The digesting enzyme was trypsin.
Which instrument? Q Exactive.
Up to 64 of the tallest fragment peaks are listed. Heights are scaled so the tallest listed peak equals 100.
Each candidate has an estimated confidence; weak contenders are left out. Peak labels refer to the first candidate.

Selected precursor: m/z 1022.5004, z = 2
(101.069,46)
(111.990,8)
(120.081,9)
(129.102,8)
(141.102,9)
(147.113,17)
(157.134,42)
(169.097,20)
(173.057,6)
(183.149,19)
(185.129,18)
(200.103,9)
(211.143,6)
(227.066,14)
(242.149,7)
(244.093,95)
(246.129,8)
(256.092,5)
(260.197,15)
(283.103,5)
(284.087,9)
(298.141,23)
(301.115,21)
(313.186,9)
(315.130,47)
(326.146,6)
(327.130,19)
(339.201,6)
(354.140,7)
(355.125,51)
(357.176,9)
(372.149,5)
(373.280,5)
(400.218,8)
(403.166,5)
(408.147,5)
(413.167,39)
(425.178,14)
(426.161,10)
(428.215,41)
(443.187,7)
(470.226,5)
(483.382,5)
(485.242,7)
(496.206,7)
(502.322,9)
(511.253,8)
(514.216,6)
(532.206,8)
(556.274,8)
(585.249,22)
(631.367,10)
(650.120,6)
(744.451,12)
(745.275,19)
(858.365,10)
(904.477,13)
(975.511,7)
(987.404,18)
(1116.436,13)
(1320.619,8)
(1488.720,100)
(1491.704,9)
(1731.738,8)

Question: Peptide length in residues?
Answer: It has 19 residues.

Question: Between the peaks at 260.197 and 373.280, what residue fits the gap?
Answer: They sit 113.083 apart, and that matches leucine or isoleucine (L/I) (residue mass 113.084).

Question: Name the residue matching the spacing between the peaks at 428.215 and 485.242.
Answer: They sit 57.027 apart, and that matches glycine (G) (residue mass 57.021).

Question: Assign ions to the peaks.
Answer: 129.102 y1-H2O, 147.113 y1, 157.134 a2, 185.129 b2, 244.093 int DGA, 260.197 y2, 298.141 int PAE, 301.115 int QDG, 313.186 b3, 357.176 int LQD, 372.149 int QDGA, 373.280 y3, 400.218 a4, 403.166 int C[Carbamidomethyl]IE, 413.167 int PAED, 428.215 b4, 485.242 b5, 502.322 y4, 514.216 int PAEDT, 532.206 int C[Carbamidomethyl]IEE, 556.274 b6, 585.249 int PAEDTA, 631.367 y5, 744.451 y6, 904.477 y7, 975.511 y8, 1320.619 y11, 1488.720 y13

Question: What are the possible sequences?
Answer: ALQDGAPAEDTAC[Carbamidomethyl]IEELLK, firm

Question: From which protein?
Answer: Elongation factor Tu (tuf, S5ZR24, Treponema pedis), residues 177 to 195.

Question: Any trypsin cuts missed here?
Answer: No, none.

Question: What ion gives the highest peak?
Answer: At m/z 1488.720: y13, corresponding to the last 13 residues (PAEDTACIEELLK), charge 1+.